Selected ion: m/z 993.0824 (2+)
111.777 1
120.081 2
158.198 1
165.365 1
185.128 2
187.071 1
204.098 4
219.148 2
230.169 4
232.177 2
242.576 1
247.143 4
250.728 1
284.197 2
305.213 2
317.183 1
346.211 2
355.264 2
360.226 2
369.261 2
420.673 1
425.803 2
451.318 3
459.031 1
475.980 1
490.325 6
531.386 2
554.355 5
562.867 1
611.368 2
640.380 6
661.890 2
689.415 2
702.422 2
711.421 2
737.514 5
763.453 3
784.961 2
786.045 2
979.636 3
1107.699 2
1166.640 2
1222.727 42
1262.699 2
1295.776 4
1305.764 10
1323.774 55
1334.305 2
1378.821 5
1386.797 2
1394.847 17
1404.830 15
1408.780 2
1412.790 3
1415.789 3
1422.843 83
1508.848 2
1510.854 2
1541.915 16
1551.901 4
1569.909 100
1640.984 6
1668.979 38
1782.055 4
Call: [TMTpro]-K[TMTpro]LEQDTVFVLAN (0.99)
Molecular formula: C78[13C]14H151N17[15N]4O26; Monoisotopic mass: 1984.1490 Da; Explained intensity: 84%; From protein: Alpha-1-antitrypsin 1-5 (Serpina1e, Q00898); Location: 193-204; Organism: Mus musculus; Order taken from the database: L2-E3, A11-N12
Identified fragments: imm F 120.081 | LA internal 185.128 | y2-17 187.071 | y2 204.098 | VF-28 internal 219.148 | VF internal 247.143 | VLA internal 284.197 | whole tag 305.213 | y3 317.183 | VFV internal 346.211 | FVL internal 360.226 | b1 737.514 | b3 979.636 | b4 1107.699 | b5 1222.727 | a6 1295.776 | b6-18 1305.764 | b6 1323.774 | a7 1394.847 | b7-18 1404.830 | b7 1422.843 | a8 1541.915 | b8-18 1551.901 | b8 1569.909 | a9 1640.984 | b9 1668.979 | b10 1782.055

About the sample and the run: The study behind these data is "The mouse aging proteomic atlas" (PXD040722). organism=Mus musculus. Recorded for this sample: strain: C57BL/6J; genotype: wild type; mixed in run: ages 6, 15, 24 and 30 months. Digestion was done with trypsin. Source instrument: Orbitrap Fusion Lumos.